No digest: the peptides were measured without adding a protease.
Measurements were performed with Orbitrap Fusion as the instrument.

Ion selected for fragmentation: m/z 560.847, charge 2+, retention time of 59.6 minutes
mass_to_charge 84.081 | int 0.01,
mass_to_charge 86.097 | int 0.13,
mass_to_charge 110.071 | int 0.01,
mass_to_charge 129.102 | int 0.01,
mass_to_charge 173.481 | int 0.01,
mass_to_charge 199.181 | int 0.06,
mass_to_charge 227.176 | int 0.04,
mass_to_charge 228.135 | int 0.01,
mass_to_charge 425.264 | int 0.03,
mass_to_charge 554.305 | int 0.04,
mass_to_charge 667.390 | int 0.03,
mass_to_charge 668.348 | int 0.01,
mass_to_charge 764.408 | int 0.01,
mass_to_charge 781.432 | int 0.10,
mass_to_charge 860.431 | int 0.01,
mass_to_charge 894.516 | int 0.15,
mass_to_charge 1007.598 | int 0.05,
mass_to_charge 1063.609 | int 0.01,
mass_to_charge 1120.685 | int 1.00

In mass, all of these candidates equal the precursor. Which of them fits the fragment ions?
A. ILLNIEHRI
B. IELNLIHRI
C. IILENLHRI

(A)
Matched b and y ion counts: 7 for A, 2 for B and 5 for C.

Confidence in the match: 0.99
Ion assignments:
- y3, 425.264
- y4, 554.305
- y5, 667.390
- y6, 781.432
- y7, 894.516
- y8, 1007.598
- b2, 227.176
- y6-NH3, 764.408
- a2, 199.181
- prec, 1120.685
- immonium L/I, 86.097
- immonium H, 110.071